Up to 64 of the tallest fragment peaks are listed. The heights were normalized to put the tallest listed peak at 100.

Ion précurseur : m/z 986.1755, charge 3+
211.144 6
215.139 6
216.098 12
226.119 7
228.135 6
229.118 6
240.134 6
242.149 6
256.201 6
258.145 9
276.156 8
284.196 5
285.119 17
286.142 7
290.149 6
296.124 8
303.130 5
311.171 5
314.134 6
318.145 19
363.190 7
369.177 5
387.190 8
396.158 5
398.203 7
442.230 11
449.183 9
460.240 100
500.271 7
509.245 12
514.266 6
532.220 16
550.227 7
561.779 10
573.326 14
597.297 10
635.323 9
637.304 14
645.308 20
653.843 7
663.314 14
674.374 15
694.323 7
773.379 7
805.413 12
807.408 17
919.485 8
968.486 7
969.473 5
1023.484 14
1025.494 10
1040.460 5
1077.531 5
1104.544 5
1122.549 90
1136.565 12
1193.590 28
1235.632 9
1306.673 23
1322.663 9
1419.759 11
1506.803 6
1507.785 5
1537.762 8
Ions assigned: 276.156 = y2 +EK | 363.190 = y3 +S | 460.240 = y4 +P | 573.326 = y5 +L | 674.374 = y6 +T | 805.413 = y7 +M | 968.486 = y8 +Y | 1025.494 = y9 +G | 1122.549 = y10 +P | 561.779 = y10²⁺ | 1235.632 = y11 +L | 1322.663 = y12 +S | 1537.762 = y14 +SQ | 396.158 = b4 | 509.245 = b5 +I | 637.304 = b6 +Q | 694.323 = b7 +G | 807.408 = b8 +L | 1023.484 = b10 +TD | 1136.565 = b11 +L | 1193.590 = b12 +G | 597.297 = b12²⁺ | 1306.673 = b13 +L | 653.843 = b13²⁺ | 1419.759 = b14 +L | 1506.803 = b15 +S | 258.145 = y2-H2O | 442.230 = y4-H2O | 1104.544 = y10-H2O | 211.144 = int. LP | 215.139 = int. LT | 216.098 = int. SQ | 228.135 = int. NI | 229.118 = int. DL | 242.149 = int. IQ | 284.196 = int. LGL | 285.119 = int. SQS-H2O | 296.124 = int. PSE-H2O | 303.130 = int. SQS | 314.134 = int. PSE | 318.145 = int. PGY | 387.190 = int. GLTD | 449.183 = int. PGYM | 663.314 = int. PGYMTL
Possible peptides:
1. GHSNIQGLTDLGLLSQSLPGYMTLPSEK: firm
Modified residues: none
Formula: C129H210N34O43S
Theoretical neutral mass: 2955.5012 Da
Error: +1.2 ppm
Matched intensity: 81%
Cleavages seen: 22 of 27
Protein match: Formate dehydrogenase-O major subunit (fdoG, P32176)
Location: 447-474
Organism: Escherichia coli
Residues the ladder does not order: G1-N4, T9-D10, E27-K28

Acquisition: Species of origin: Escherichia coli. Proteolysis: trypsin. Note that the data were acquired on Q Exactive with HCD fragmentation.